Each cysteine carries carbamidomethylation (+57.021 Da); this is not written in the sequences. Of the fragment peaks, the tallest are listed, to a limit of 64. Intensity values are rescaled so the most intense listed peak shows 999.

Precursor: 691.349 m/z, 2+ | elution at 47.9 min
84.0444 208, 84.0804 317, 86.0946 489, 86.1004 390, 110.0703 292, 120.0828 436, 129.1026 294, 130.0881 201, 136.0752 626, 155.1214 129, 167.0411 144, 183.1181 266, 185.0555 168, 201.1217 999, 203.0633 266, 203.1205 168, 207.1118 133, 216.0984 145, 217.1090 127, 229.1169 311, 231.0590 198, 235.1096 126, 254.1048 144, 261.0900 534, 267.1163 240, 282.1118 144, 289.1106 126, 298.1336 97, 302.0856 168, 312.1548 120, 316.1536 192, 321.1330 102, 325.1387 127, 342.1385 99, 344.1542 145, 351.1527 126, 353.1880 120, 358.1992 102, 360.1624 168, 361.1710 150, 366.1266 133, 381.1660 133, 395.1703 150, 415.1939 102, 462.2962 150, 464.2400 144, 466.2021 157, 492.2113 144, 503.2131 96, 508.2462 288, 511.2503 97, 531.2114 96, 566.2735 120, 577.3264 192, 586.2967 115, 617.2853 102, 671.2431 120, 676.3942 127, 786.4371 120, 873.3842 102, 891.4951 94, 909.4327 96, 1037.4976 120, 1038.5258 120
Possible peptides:
* DDIFSQVDTTLK | 90%
Modifications: none; Monoisotopic mass: 1380.6773 Da; Matched intensity: 25%; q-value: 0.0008; From protein: Flagellar hook-associated protein 2 (fliD, P96786); Residues: 121-132
Fragment matches: {"462.2962": "y(4)", "577.3264": "y(5)", "676.3942": "y(6)", "891.4951": "y(8)", "231.0590": "b(2)", "344.1542": "b(3)", "129.1026": "y(1)-H2O", "130.0881": "y(1)-NH3", "786.4371": "y(7)-H2O", "316.1536": "a(3)", "84.0444": "immonium Q-NH3", "84.0804": "immonium K-NH3", "86.0946": "immonium L/I", "120.0828": "immonium F"}

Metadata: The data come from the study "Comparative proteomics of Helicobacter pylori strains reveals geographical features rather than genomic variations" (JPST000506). Protein digestion was performed with trypsin.